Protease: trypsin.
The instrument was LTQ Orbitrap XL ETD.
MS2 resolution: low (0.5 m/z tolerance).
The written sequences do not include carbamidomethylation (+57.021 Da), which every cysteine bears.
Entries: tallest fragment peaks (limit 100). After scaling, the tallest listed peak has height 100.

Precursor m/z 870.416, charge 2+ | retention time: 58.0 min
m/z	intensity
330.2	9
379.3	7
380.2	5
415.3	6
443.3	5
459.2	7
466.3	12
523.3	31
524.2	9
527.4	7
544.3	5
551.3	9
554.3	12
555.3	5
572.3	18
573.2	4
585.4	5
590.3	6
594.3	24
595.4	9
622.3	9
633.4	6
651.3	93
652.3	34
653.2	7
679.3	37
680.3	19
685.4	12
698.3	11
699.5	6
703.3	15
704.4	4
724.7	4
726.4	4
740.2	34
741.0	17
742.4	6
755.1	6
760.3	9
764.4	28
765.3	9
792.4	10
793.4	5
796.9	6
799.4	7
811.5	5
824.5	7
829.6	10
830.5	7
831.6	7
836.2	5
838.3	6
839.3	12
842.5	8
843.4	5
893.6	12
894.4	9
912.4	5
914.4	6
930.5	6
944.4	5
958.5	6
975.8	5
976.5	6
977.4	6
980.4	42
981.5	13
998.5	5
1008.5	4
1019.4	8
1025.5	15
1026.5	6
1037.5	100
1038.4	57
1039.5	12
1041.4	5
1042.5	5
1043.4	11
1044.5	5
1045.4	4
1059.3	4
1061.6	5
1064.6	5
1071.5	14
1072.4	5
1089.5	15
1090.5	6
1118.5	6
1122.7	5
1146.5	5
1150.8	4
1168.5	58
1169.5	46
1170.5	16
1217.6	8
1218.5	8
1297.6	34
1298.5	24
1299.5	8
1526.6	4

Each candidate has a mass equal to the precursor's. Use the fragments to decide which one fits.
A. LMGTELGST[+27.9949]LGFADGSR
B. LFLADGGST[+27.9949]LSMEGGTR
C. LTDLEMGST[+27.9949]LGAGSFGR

C (LTDLEMGST[+27.9949]LGAGSFGR). Matched b and y ions by option: 2 for A, 3 for B and 20 for C.

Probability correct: 0.85
Fragment assignments: b3 (330.2) | y3 (379.3) | a4 (415.3) | b4 (443.3) | y4 (466.3) | y5 (523.3) | y5 13C (524.2) | a5 (544.3) | b5-18 (554.3) | b5-18 13C (555.3) | b5 (572.3) | b5 13C (573.2) | y6 (594.3) | y6 13C (595.4) | y7-18 (633.4) | y7 (651.3) | y7 13C (652.3) | b6-18 (685.4) | b6 (703.3) | b6 13C (704.4) | b7-18 (742.4) | b7 (760.3) | y8 (764.4) | y8 13C (765.3) | y9 (893.6) | b9 (976.5) | y10 (980.4) | y10 13C (981.5) | y11-18 (1019.4) | y11 (1037.5) | y11 13C (1038.4) | a10 (1061.6) | b10-18 (1071.5) | b10-18 13C (1072.4) | b10 (1089.5) | b10 13C (1090.5) | b11 (1146.5) | y12 (1168.5) | y12 13C (1169.5) | b12 (1217.6) | y13 (1297.6) | y13 13C (1298.5)